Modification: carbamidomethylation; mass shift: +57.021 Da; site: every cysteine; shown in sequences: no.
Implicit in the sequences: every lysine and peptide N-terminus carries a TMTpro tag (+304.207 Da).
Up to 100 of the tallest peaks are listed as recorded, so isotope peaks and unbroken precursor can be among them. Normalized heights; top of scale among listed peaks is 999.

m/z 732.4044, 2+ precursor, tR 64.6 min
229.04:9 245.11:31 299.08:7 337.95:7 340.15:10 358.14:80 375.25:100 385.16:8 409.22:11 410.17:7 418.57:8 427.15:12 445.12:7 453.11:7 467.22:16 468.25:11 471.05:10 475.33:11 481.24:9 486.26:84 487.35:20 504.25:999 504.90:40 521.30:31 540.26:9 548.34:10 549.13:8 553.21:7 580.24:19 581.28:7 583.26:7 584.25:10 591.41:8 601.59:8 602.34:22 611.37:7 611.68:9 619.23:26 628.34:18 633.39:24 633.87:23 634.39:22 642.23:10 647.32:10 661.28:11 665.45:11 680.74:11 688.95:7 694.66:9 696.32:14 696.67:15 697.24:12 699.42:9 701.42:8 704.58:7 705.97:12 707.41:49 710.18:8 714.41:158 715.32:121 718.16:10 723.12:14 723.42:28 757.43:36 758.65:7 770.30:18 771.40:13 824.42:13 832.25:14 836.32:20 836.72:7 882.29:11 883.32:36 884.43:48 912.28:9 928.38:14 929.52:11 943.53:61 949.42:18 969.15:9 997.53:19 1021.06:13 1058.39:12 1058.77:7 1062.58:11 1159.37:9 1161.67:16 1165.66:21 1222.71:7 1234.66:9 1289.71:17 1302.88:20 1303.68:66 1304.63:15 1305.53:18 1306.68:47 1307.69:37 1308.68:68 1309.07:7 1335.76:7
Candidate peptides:
1. TDADELLVGAR (fairly high)
Formula: C56[13C]7H107N15[15N]2O22; Explained intensity: 39%; Bonds covered: 2 of 10; Order not fixed by the main ion series: T1-D2, A3-D4, E5-R11
Peak assignments: b2-NH3 504.25; y9 943.53; b4 707.41; y7 757.43; b2 521.30; precursor-H2O++ 723.42

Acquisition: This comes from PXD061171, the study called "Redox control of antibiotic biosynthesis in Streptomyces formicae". Species sampled: Streptomyces formicae. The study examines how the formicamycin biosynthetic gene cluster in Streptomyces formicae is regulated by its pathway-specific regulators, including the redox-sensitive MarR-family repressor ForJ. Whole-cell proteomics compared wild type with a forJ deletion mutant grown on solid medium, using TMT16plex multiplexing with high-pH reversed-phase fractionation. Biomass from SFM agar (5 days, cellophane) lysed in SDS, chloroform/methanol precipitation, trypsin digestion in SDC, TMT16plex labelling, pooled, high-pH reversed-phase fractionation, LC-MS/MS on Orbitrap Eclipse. Protein digestion was performed with trypsin. Mass spectrometer: Orbitrap Eclipse. Fragmentation method: CID. MS2 resolution: low (0.5 m/z tolerance).